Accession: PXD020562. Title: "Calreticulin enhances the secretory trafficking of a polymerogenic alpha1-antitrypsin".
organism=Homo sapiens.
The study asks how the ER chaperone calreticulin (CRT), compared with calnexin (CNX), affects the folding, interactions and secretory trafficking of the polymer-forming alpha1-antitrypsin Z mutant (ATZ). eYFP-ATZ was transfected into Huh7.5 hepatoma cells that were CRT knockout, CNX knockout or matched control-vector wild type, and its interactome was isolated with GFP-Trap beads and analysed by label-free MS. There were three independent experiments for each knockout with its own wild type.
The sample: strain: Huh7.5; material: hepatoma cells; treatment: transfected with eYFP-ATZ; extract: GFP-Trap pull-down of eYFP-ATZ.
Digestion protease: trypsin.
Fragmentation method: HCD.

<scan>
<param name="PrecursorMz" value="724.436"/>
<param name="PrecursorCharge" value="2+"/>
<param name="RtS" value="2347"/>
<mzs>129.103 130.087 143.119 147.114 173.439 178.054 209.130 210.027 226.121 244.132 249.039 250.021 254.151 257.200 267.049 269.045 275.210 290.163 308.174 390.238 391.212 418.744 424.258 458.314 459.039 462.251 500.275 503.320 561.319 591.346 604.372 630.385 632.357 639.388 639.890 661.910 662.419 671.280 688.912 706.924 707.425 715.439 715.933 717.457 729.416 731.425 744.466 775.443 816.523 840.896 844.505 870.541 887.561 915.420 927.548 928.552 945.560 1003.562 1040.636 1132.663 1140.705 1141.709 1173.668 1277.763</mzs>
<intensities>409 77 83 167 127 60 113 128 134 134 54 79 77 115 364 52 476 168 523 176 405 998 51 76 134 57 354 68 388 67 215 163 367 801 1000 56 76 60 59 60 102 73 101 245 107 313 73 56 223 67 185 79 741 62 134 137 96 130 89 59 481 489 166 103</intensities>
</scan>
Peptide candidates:
1. KLFVQDLTTRVK (90%)
Modifications: none | Elemental formula: C66H114N18O18 | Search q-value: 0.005 | Protein: Kinesin heavy chain isoform 5C (KIF5C, O60282) | Protein positions: 803-814
Fragment assignments: y1-NH3 (130.09); y1 (147.11); y4 (503.32); y5 (604.37); prec-H2O^2 (715.44); prec-NH3^2 (715.93); y6 (717.46); b7 (844.51); b8-H2O (927.55); b8-H2O+i (928.55)